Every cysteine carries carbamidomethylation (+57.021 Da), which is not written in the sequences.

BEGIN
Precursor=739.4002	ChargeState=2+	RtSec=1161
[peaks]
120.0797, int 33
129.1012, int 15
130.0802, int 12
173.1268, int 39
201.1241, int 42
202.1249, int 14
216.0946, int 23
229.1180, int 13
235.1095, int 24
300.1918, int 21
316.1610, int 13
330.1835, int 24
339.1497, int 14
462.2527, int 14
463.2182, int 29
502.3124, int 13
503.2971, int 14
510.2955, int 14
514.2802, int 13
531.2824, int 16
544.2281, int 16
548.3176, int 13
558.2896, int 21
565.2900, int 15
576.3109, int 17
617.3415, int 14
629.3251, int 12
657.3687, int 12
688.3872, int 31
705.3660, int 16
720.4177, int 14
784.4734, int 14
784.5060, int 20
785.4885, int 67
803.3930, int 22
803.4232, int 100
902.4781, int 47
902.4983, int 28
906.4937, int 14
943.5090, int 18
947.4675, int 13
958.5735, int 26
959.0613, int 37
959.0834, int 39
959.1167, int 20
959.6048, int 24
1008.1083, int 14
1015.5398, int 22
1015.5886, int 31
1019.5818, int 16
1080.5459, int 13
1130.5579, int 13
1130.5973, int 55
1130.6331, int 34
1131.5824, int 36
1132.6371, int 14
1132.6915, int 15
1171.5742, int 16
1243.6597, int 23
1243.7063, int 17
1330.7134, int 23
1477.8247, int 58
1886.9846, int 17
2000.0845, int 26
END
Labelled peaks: 617.3415 [y5] | 688.3872 [y6 +A] | 803.4232 [y7 +D] | 902.4781 [y8 +V] | 1130.5973 [y10 +DL] | 1243.6597 [y11 +I] | 1330.7134 [y12 +S] | 235.1095 [b2 +FS] | 463.2182 [b4 +ID] | 576.3109 [b5 +L] | 129.1012 [y1-18] | 330.1835 [b3-18] | 558.2896 [b5-18] | 657.3687 [b6-18] | 120.0797 [Imm-F]
Suggested sequence: FSIDLVDADELLK
Confidence in the match: 99%
Modified residues: none; Matched intensity: 31%; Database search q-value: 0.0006; Precursor neutral mass: 1476.786 Da; Residues the ladder does not order: D9-K13

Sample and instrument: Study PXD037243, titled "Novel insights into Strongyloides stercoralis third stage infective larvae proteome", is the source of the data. The sample derives from Strongyloides stercoralis. Conditions of this sample: material: infective third-stage larvae (iL3); time: 3 days agar plate culture; extract: RapiGest SF in TEAB lysate, tryptic digest. Digestion was done with trypsin. The mass spectrometer used for acquisition was TripleTOF 5600.